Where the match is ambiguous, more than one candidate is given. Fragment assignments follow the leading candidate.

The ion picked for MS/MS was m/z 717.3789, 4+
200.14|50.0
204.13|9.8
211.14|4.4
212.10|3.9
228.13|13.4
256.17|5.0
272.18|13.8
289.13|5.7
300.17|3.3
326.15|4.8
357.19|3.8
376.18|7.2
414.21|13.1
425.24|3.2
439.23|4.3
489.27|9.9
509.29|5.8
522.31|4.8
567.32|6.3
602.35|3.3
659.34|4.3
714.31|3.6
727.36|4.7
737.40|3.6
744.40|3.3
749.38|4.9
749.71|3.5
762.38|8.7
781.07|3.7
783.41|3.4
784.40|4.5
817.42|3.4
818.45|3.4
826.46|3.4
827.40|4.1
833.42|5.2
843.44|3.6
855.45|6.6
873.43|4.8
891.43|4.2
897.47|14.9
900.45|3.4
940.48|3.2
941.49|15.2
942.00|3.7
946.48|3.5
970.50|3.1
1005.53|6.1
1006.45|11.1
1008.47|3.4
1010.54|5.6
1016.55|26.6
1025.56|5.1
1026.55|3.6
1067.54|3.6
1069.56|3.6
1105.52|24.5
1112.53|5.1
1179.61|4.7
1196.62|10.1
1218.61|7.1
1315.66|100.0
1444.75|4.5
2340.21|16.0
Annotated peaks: {"204.13": "y2 +GK", "376.18": "y4 +GD", "489.27": "y5 +L", "602.35": "y6 +I", "762.38": "y7 +C(cam)", "891.43": "y8 +E", "1006.45": "y9 +D", "1105.52": "y10 +V", "1218.61": "y11 +I", "1315.66": "y12 +P", "941.49": "y17^2", "1005.53": "y18^2 +K", "2340.21": "y21 +GLC(cam)", "818.45": "y22^3 +L", "228.13": "b2 +NI", "414.21": "b3 +W", "1196.62": "b10", "873.43": "y8-H2O", "509.29": "b4-H2O", "1179.61": "b10-NH3", "200.14": "a2", "211.14": "internal PI", "212.10": "internal PN", "272.18": "internal IW-CO", "289.13": "internal C(cam)K", "300.17": "internal IW", "326.15": "internal PNN", "357.19": "internal WLG", "425.24": "internal PIVD", "439.23": "internal PNNI", "567.32": "internal PNNIK"}
Candidate: NIWLGLC(cam)KPNNIKPIVDEC(cam)ILGDGK 99%
Theoretical neutral mass: 2865.4881 Da | Matched intensity: 69% | Cleavages seen: 16 of 24 | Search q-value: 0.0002 | Protein match: Actin patches distal protein 1 (CAALFM_C301150CA, A0A1D8PJ61) | Organism: Candida albicans

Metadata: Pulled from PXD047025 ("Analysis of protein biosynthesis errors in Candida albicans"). The origin of the sample is Candida albicans. Glass-bead lysis, then 12% SDS-PAGE with 8 gel fractions per lane and in-gel tryptic digestion. C18 nanoLC with a 92 min gradient on a Q Exactive, DDA top-10 HCD. Reinjections used exclusion lists of the most abundant peptides. Digestion enzyme: trypsin. Instrument: Q Exactive.